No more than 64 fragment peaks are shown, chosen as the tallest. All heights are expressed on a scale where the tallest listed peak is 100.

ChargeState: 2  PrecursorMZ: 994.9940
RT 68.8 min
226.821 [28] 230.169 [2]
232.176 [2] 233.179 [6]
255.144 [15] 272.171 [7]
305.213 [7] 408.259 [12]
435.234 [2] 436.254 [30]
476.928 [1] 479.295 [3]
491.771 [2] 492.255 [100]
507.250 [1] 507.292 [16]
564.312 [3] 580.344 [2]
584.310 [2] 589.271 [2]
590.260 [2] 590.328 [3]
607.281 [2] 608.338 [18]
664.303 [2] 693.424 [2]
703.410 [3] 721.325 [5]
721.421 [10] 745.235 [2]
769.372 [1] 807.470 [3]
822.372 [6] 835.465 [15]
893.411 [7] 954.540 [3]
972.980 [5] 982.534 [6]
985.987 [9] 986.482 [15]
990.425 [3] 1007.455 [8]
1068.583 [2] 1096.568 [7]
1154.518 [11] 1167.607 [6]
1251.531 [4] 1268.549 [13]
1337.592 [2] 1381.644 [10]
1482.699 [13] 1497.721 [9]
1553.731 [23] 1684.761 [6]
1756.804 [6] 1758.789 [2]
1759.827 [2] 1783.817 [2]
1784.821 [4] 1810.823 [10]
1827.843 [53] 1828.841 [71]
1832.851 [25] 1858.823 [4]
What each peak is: 255.144 is y2-NH3 | 272.171 is y2 | 305.213 is whole tag | 408.259 is a1 | 435.234 is y3 | 436.254 is b1 | 479.295 is a2 | 492.255 is y4 | 507.292 is b2 | 580.344 is a3 | 589.271 is y5-H2O | 590.260 is y5-NH3 | 590.328 is b3-H2O | 607.281 is y5 | 608.338 is b3 | 664.303 is y6 | 693.424 is a4 | 703.410 is b4-H2O | 721.325 is y7 | 721.421 is b4 | 807.470 is a5 | 822.372 is y8 | 835.465 is b5 | 893.411 is y9 | 954.540 is a6 | 982.534 is b6 | 985.987 is parent-H2O++ | 986.482 is parent-NH3++ | 990.425 is y10-NH3 | 1007.455 is y10 | 1068.583 is a7 | 1096.568 is b7 | 1154.518 is y11 | 1167.607 is b8 | 1251.531 is y12-NH3 | 1381.644 is y13 | 1482.699 is y14 | 1497.721 is b12 | 1553.731 is y15
Match: [TMTpro]-MATLNFNATGGDGYPR (confident, 99%)
Observed mass: 1987.973 Da

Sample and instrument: Digestion of the proteins employed trypsin. Acquisition instrument: Orbitrap Fusion Lumos.